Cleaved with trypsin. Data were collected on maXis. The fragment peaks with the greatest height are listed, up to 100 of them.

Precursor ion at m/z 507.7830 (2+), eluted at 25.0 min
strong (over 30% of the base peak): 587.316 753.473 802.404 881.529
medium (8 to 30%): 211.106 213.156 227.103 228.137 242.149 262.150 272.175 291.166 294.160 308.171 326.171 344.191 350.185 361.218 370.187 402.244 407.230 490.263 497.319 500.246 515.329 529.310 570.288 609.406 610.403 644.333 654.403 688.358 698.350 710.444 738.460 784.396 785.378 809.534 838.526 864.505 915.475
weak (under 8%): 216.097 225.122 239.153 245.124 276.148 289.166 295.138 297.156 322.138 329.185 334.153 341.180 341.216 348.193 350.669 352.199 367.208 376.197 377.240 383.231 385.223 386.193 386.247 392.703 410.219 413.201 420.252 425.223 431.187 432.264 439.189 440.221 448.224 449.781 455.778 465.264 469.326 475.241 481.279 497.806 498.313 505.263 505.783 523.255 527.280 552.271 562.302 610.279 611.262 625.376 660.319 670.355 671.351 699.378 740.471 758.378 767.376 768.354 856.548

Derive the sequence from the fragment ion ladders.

With m/z 507.7830 and charge 2+, the precursor has a neutral mass of 1013.551 Da.

The y ladder begins at 19.018 (water plus a proton) and is read from the C-terminus:
y2 262.150: +243.132 = a gap, perhaps D + K, or R + S
y3 361.218: +99.068 = V
y4 490.263: +129.045 = E
y5 587.316: +97.053 = P
y6 688.358: +101.042 = T
y7 802.404: +114.046 = N
y8 915.475: +113.071 = L/I
From the final y ion to the full peptide (MH+): 99.08 = V

The steps fix VLNTPEV<gap 243.132>, where a mass stands for residues that they leave open. L = Leu or Ile.

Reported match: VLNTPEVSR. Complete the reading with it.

243.132 = SR (calculated 243.133)
Total: 1013.551 Da calculated, 1013.551 Da from the precursor.

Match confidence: 0.99
Fragment ions:
213.156 b2
245.124 y2-NH3
262.150 y2
294.160 y5++
326.171 int PEV
344.191 y3-NH3
361.218 y3
392.703 y7-H2O++
413.201 int PEVS
490.263 y4
570.288 y5-NH3
587.316 y5
670.355 y6-H2O
688.358 y6
784.396 y7-H2O
785.378 y7-NH3
802.404 y7
915.475 y8